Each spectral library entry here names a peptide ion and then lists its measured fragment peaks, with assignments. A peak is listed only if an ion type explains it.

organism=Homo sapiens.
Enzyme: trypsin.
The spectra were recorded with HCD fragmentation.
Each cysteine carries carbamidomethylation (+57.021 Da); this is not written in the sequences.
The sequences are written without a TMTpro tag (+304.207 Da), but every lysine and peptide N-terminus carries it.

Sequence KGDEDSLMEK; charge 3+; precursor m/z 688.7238
305.216	36	whole tag
451.322	69	y(1)+
455.289	43	b(3)++
519.808	15	b(4)++
577.323	100	b(5)++
580.364	65	y(2)+
611.836	17	b(6)-H2O++
620.838	78	b(6)++
668.375	17	b(7)-H2O++
677.382	60	b(7)++
711.405	76	y(3)+
742.904	29	b(8)++
807.423	27	b(9)++
824.487	25	y(4)+
911.522	73	y(5)+
1026.549	15	y(6)+
1153.642	28	b(5)+
1155.592	28	y(7)+
1240.672	15	b(6)+
1327.639	31	y(9)+
Match confidence: almost certain

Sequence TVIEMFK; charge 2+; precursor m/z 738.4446
120.081	37	F immonium
305.215	53	whole tag
378.269	10	a(1)+
406.263	75	b(1)+
451.321	93	y(1)+
477.339	16	a(2)+
487.323	13	b(2)-H2O+
505.332	100	b(2)+
590.422	14	a(3)+
598.388	42	y(2)+
618.416	78	b(3)+
719.466	10	a(4)+
729.429	48	y(3)+
747.457	82	b(4)+
840.461	10	y(4)-H2O+
850.502	7	a(5)+
858.473	43	y(4)+
878.500	47	b(5)+
971.560	21	y(5)+
997.571	6	a(6)+
1025.569	20	b(6)+
1070.630	12	y(6)+
Match confidence: almost certain

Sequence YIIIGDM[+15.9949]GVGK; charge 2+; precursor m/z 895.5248
136.075	3	Y immonium
305.215	23	whole tag
440.284	32	a(1)+
451.321	20	y(1)+
468.279	95	b(1)+
508.343	56	y(2)+
553.368	19	a(2)+
581.363	96	b(2)+
607.411	10	y(3)+
664.432	23	y(4)+
666.451	14	a(3)+
694.447	100	b(3)+
747.469	35	y(5)-CH4SO+
779.536	9	a(4)+
807.531	45	b(4)+
811.469	10	y(5)+
862.496	11	y(6)-CH4SO+
863.523	39	precursor-CH4SO++
864.550	10	b(5)+
919.517	48	y(7)-CH4SO+
951.584	6	a(6)+
979.579	30	b(6)+
983.515	16	y(7)+
1032.601	27	y(8)-CH4SO+
1062.611	6	b(7)-CH4SO+
1096.602	9	y(8)+
1119.639	8	b(8)-CH4SO+
1145.684	16	y(9)-CH4SO+
1183.636	3	b(8)+
1209.682	4	y(9)+
1218.707	8	b(9)-CH4SO+
1258.771	10	y(10)-CH4SO+
1322.772	3	y(10)+
Match confidence: almost certain

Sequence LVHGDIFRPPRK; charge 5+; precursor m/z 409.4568
110.071	100	H immonium
112.087	3	R-NH3 immonium
120.081	10	F immonium
195.087	4	int(HG)
237.135	3	int(VH)
305.215	27	whole tag
310.114	6	int(HGD)
327.717	4	b(3)++
390.305	15	a(1)+
401.267	9	y(4)++
406.599	8	y(7)+++
413.741	10	b(5)++
418.300	59	b(1)+
423.199	2	int(HGDI)
451.321	8	y(1)+
463.948	22	y(9)+++
470.807	3	y(5)-NH3++
489.372	5	a(2)+
509.634	20	y(10)+++
517.368	30	b(2)+
542.656	5	y(11)+++
544.338	8	y(6)-NH3++
609.395	3	y(7)++
695.418	9	y(9)++
Match confidence: highly likely

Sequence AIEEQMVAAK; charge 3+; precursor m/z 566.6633
376.254	27	b(1)+
451.321	82	y(1)+
489.337	58	b(2)+
522.358	47	y(2)+
593.394	87	y(3)+
618.376	100	b(3)+
692.465	26	y(4)+
719.424	14	a(4)+
747.419	66	b(4)+
875.478	83	b(5)+
1006.531	24	b(6)+
Match confidence: almost certain